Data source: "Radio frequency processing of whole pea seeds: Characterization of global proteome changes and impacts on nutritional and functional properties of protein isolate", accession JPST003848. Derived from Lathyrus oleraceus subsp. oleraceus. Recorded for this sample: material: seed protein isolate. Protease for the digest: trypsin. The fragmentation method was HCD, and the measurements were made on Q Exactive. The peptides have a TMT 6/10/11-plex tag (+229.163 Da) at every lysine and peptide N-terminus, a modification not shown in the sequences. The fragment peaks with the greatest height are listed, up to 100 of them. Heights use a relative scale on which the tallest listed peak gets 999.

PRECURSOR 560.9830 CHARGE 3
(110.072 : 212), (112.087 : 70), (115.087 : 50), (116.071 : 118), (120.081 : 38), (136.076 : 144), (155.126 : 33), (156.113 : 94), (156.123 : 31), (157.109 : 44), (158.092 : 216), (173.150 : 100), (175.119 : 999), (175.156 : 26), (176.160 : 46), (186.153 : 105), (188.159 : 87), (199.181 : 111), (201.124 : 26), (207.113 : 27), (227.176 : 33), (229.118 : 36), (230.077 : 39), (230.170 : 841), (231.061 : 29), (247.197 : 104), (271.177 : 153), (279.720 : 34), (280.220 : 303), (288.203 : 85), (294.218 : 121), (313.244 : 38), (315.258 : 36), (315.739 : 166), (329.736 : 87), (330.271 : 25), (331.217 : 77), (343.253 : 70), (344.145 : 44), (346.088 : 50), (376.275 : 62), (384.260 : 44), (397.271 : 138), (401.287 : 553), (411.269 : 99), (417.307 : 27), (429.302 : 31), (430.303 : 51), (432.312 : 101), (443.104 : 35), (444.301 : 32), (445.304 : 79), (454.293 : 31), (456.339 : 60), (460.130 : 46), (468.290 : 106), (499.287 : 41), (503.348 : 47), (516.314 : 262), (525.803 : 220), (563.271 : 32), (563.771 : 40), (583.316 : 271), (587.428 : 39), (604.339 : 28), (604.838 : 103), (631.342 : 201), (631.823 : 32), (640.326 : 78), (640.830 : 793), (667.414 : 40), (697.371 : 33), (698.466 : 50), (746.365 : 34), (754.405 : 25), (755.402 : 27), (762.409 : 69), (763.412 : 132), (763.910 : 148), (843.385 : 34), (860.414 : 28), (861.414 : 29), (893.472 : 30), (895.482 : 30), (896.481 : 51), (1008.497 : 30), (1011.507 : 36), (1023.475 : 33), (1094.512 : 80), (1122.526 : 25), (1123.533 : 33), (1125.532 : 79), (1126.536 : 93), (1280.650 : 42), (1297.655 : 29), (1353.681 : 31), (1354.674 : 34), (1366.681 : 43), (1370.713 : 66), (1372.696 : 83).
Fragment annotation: y1 (175.12), y2 (288.20), y3 (401.29), y4 (516.31), y5 (631.34), y6 (746.37), y7 (860.41), y8 (1023.48), y9 (1094.51), b1 (587.43), b1^2 (294.22), b2^2 (329.74), b3^2 (411.27), b4^2 (468.29), b5^2 (525.80), b6^2 (583.32), b7 (1280.65), b7^2 (640.83), b8^2 (697.37), y1-H2O (157.11), y1-NH3 (158.09), y2-NH3 (271.18), y3-NH3 (384.26), y4-NH3 (499.29), y7-NH3 (843.39), b7-H2O^2 (631.82), int(LI-CO) (199.18), int(DL-CO) (201.12), int(LI) (227.18), int(DL) (229.12), int(ND) (230.08), int(DD) (231.06), int(DDL) (344.15), int(DDD) (346.09), int(NDDD) (460.13), immonium R-NH3 (112.09), immonium Y (136.08), whole tag (230.17), y7 13C (861.41)
ID: KAYNDDDLIR (prob. 99%)
Modifications: only the fixed ones; Chemical formula: C68[13C]8H123N17[15N]2O23; Precursor error: +1.4 ppm; Backbone bonds with an ion: 9 of 9; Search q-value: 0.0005; Protein match: Annexin (KIW84_022274, A0A9D4YC37); Taxon: Pisum sativum; Measured neutral mass: 1679.927 Da; Order not shown by the fragments: none